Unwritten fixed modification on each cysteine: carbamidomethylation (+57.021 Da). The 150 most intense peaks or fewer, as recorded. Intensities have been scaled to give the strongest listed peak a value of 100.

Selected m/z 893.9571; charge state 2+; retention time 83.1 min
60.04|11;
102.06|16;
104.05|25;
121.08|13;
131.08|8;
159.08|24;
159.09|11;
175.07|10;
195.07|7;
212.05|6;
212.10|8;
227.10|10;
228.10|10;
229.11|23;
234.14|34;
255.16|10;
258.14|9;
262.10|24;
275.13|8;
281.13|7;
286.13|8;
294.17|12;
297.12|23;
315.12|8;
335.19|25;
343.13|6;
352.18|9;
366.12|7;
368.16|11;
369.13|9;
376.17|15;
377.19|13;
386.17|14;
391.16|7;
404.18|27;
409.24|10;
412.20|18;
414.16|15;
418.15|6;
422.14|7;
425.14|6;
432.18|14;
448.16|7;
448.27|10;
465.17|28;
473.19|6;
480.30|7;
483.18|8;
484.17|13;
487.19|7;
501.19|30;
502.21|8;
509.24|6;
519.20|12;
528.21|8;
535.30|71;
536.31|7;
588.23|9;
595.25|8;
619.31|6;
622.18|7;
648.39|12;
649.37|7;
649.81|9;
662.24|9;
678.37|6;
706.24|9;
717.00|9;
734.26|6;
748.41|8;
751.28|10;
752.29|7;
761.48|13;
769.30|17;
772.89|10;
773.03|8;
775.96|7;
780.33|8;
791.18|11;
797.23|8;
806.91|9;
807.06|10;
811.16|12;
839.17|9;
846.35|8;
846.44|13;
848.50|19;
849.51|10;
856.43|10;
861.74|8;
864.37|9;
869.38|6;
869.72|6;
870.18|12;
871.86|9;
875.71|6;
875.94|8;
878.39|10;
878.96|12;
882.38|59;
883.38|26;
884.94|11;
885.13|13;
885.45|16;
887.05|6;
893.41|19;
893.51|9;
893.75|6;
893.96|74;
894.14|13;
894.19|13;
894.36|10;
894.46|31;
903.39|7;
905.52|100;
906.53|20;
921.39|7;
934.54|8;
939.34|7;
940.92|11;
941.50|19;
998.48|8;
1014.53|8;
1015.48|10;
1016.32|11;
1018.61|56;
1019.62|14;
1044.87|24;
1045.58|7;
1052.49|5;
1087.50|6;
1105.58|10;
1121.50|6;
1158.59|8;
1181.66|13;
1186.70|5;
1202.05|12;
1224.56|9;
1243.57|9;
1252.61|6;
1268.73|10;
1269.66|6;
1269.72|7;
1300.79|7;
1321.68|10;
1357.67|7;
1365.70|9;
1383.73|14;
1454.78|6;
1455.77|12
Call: SSSAADSYIGSLISLTSK, probability 0.99
Modifications: none; Mass error: +0.0 ppm; Bond coverage: 15 of 17; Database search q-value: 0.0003; Source protein: Protein decapping 5 (L484_022940, W9QTF9); Protein positions: 9-26
Interpreted peaks:
60.04 a1
159.08 int. SA
175.07 b2
234.14 y2
258.14 int. IGS
262.10 b3
315.12 b4-18
335.19 y3
366.12 int. DSY
386.17 b5-18
404.18 b5
448.27 y4
501.19 b6-18
519.20 b6
535.30 y5
536.31 y5 isotope
588.23 b7-18
648.39 y6
751.28 b8-18
761.48 y7
769.30 b8
806.91 y16^2
848.50 y8
849.51 y8 isotope
864.37 b9-18
882.38 b9
883.38 b9 isotope
884.94 precursor-18^2
885.45 precursor-17^2
893.96 precursor^2
905.52 y9
906.53 y9 isotope
921.39 b10-18
1018.61 y10
1019.62 y10 isotope
1121.50 b12-18
1181.66 y11
1252.61 b13
1365.70 y13-18
1383.73 y13
1454.78 y14

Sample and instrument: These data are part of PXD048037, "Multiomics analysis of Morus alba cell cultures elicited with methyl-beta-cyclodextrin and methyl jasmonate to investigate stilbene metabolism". The material is from Morus alba. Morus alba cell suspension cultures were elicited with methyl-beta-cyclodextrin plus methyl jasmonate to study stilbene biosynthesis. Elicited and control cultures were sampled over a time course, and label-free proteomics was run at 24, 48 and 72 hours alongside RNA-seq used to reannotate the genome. Conditions of this sample: material: suspension culture cells; extract: total protein, phenol extraction, tryptic digest. Cleavage enzyme: trypsin. Tandem mass spectra were obtained on 6550 iFunnel Q-TOF LC/MS by means of CID fragmentation.